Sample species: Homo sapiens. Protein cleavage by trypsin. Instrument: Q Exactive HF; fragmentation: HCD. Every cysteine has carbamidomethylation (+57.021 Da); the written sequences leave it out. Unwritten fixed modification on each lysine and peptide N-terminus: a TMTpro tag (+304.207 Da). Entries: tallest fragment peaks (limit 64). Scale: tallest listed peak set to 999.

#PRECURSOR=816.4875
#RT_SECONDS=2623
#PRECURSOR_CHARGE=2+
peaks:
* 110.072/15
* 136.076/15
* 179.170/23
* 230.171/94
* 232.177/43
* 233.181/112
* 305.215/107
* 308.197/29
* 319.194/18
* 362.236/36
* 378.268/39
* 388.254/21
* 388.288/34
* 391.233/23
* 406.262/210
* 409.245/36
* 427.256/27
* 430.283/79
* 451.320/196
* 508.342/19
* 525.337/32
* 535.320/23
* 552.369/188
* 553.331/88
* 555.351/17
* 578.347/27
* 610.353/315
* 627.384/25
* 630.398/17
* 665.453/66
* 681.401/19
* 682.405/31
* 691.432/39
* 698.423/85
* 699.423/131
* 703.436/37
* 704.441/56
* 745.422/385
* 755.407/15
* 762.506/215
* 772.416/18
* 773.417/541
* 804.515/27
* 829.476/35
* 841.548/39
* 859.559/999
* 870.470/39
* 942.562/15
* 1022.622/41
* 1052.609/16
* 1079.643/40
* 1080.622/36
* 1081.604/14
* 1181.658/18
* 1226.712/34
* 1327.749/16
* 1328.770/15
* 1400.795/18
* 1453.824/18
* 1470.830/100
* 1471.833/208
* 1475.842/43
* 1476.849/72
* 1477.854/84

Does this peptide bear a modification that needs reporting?
The answer is no.

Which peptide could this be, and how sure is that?
TFGYPPLTK (0.99)

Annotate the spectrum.
136.076 [immonium Y], 305.215 [intact tag], 308.197 [int(PPL)], 378.268 [a1], 406.262 [b1], 409.245 [int(PPLT)], 430.283 [y5++], 451.320 [y1], 525.337 [a2], 535.320 [b2-H2O], 552.369 [y2], 553.331 [b2], 610.353 [b3], 665.453 [y3], 745.422 [a4], 755.407 [b4-H2O], 762.506 [y4], 773.417 [b4], 841.548 [y5-H2O], 859.559 [y5], 870.470 [b5], 1022.622 [y6], 1079.643 [y7], 1181.658 [b8], 1226.712 [y8]